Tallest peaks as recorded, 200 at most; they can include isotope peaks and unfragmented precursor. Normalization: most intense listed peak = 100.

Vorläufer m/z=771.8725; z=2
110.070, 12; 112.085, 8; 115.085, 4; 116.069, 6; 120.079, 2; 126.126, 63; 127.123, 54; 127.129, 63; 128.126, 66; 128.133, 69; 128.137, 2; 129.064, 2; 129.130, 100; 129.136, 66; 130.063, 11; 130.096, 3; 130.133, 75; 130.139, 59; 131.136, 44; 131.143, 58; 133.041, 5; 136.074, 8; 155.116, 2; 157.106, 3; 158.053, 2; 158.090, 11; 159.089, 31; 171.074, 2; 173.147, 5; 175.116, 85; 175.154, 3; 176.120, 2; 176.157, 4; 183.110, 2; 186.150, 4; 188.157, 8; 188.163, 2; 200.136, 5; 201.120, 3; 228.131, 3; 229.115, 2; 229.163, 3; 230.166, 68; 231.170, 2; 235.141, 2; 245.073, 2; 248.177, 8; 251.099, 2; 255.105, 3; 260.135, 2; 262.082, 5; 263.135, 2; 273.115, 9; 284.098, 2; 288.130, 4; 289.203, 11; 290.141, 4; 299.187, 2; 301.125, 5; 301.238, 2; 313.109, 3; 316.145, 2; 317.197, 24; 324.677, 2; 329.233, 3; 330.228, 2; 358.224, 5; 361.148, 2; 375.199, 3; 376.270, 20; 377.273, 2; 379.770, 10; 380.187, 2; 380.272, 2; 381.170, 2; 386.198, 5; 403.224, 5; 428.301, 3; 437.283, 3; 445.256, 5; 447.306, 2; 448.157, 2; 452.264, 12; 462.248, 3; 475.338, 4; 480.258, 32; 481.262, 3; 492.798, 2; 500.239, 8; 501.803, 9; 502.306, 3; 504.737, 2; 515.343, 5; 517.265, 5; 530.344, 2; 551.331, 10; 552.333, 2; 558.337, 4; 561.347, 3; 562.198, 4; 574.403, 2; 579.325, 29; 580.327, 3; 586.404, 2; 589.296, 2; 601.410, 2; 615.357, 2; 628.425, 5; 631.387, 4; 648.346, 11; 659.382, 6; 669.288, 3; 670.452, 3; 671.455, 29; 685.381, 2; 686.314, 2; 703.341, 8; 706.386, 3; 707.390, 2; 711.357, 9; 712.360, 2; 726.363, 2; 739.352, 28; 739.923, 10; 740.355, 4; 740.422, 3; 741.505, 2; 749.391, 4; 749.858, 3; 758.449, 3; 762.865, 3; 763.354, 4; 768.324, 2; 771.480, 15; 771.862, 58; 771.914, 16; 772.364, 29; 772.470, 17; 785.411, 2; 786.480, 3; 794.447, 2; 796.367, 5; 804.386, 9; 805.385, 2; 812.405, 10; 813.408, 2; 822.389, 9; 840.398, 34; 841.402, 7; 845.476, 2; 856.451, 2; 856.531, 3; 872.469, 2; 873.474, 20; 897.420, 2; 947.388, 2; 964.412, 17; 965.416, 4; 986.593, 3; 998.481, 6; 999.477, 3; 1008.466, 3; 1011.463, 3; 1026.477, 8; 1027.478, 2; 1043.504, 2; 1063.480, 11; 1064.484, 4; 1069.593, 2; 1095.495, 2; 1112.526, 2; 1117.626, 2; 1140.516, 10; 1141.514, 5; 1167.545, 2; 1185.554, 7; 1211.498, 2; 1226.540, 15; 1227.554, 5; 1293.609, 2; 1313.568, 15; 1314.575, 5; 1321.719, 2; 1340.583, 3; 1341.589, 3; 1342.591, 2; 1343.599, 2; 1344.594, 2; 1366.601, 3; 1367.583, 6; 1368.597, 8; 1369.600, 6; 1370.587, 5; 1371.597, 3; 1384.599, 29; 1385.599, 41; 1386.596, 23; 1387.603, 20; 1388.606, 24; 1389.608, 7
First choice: [TMT6plex]-SYVC[Carbamidomethyl]TWNLDR
P(correct): 0.99
Modifications: a TMT 6/10/11-plex tag on the N-terminus and carbamidomethylation on C4 | Calculated monoisotopic mass: 1541.7500 Da | Precursor mass error: -12.6 ppm | Bonds covered: 9 of 9 | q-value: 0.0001 | Source protein: Cytoplasmic dynein 2 intermediate chain 2 (Dync2i2, Q5U4F6) | Residues: 194-203 | Protein's organism: Mus musculus | Order taken from the database: none
Fragment assignments:
129.130	reporter
175.116	y1
130.133	reporter
128.133	reporter
230.166	intact tag
128.126	reporter
129.136	reporter
127.129	reporter
126.126	reporter
130.139	reporter
131.143	reporter
127.123	reporter
131.136	reporter
840.398	b5
480.258	b2
159.089	immonium W
579.325	b3
739.352	b4
317.197	b1
964.412	y7
1226.540	y9
452.264	a2
158.090	y1-NH3
289.203	a1
1063.480	y8
551.331	a3
812.405	a5
1140.516	b7
273.115	y2-NH3
822.389	b5-H2O
711.357	a4
804.386	y6
136.074	immonium Y
500.239	y4-NH3
703.341	y5
112.085	immonium R-NH3
1026.477	b6
841.402	b5 isotope
998.481	a6
1141.514	b7 isotope
386.198	y3-NH3
200.136	int(NL-CO)
403.224	y3
262.082	int(C[Carbamidomethyl]T)
133.041	immonium C(cam)
517.265	y4
1227.554	y9 isotope
301.125	int(WN)
288.130	int(TW)
290.141	y2
1064.484	y8 isotope
763.354	p-NH3++
965.416	y7 isotope
740.355	b4 isotope
562.198	int(C[Carbamidomethyl]TWN)
1008.466	b6-H2O
201.120	int(LD-CO)
580.327	b3 isotope
999.477	a6 isotope
481.262	b2 isotope
228.131	int(NL)
762.865	p-H2O++
157.106	y1-H2O
462.248	b2-H2O
229.115	int(LD)
1112.526	a7
1027.478	b6 isotope
231.170	intact tag isotope
260.135	int(TW-CO)
813.408	a5 isotope
947.388	y7-NH3
235.141	int(YV-CO)
686.314	y5-NH3
448.157	int(C[Carbamidomethyl]TW)
128.137	reporter
361.148	int(VC[Carbamidomethyl]T)
712.360	a4 isotope
552.333	a3 isotope
805.385	y6 isotope
176.120	y1 isotope
263.135	int(YV)

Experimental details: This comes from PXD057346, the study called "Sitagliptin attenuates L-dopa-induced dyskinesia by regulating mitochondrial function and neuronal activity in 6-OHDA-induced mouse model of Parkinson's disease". Sample organism: Mus musculus. The peptides come from proteins digested with trypsin. Fragmentation was carried out by HCD, with Orbitrap Exploris 240 as the instrument.